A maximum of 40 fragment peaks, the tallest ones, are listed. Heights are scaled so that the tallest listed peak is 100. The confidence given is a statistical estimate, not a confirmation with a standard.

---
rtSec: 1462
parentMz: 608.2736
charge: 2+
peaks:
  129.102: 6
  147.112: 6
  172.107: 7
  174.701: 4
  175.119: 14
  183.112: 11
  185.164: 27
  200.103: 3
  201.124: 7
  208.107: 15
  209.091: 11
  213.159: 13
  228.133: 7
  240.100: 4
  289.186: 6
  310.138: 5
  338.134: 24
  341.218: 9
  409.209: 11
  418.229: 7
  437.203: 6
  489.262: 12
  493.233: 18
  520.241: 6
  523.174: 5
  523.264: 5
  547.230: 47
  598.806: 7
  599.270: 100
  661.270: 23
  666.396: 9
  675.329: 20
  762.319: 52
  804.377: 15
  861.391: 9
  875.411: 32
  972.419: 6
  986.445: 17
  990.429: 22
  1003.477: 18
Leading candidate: QPEVTNPC[+57.0215]DR (0.99)
PTMs: carbamidomethylation on C8
Elemental formula: C48H78N16O19S
Monoisotopic mass: 1214.5350 Da
Precursor mass error: -1.9 ppm
Backbone bonds with an ion: 6 of 9
Protein's organism: Homo sapiens
Matched peaks:
m/z 599.27: prec-H2O++
m/z 762.32: y6
m/z 547.23: y4
m/z 338.13: b3-NH3
m/z 661.27: y5
m/z 990.43: y8
m/z 208.11: b2-H2O
m/z 175.12: y1
m/z 183.11: int(VT-H2O)
m/z 209.09: b2-NH3
m/z 861.39: y7
m/z 201.12: int(VT)
m/z 437.20: b4-NH3
m/z 972.42: y8-H2O
Further peaks fit a co-eluting peptide: IVQAEGEAEAAK [z=2] - y1 147.11, b2 213.16, y3 289.19, b3 341.22, y4 418.23, y5 489.26, y7 675.33, y8 804.38, y9 875.41

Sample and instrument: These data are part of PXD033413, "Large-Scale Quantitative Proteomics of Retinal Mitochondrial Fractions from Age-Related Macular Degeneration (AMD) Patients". Sampled organism(s): Homo sapiens. Sample conditions: material: retinal pigment epithelium, organelle-enriched fraction; clinical group: no AMD (Minnesota Grading System stage 1). Peptides were generated by digestion with trypsin. MS/MS acquired on Orbitrap Fusion Lumos.